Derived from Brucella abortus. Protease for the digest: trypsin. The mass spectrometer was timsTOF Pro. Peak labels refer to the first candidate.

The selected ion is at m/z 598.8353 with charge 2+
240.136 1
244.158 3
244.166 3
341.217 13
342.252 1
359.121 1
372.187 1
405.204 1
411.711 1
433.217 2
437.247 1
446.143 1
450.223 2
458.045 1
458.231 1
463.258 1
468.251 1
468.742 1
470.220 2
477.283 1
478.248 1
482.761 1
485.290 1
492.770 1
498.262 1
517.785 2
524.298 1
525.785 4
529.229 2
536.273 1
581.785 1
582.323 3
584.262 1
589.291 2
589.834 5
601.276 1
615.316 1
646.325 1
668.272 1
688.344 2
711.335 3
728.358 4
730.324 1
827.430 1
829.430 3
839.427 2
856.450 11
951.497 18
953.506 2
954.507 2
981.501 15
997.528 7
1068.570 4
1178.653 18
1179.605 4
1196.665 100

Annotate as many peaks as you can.
244.166 y2+ +PK | 341.217 y3+ +P | 827.430 y7+ | 997.528 y9+ +GL | 1068.570 y10+ +A | 728.358 b7+ | 856.450 b8+ +K | 953.506 b9+ +P | 525.785 b10++ +P | 405.204 y7-H2O++ | 240.136 b3-NH3+ | 468.251 b5-NH3+ | 711.335 b7-NH3+ | 839.427 b8-NH3+ | 468.742 b9-NH3++ | 589.834 prec-H2O++ | 1196.665 prec+ | 359.121 int. DEN | 372.187 int. ENK | 954.507 b9+ 13C

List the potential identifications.
- KAGLDENKPPK, probability 99%

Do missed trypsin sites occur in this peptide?
1 in total, after K1.

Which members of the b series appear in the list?
b7, b8, b9 and b10.

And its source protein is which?
sn-glycerol-3-phosphate-binding periplasmic protein UgpB (ugpB, Q578E6), residues 159 to 169.

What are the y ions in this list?
y2, y3, y7, y9 and y10.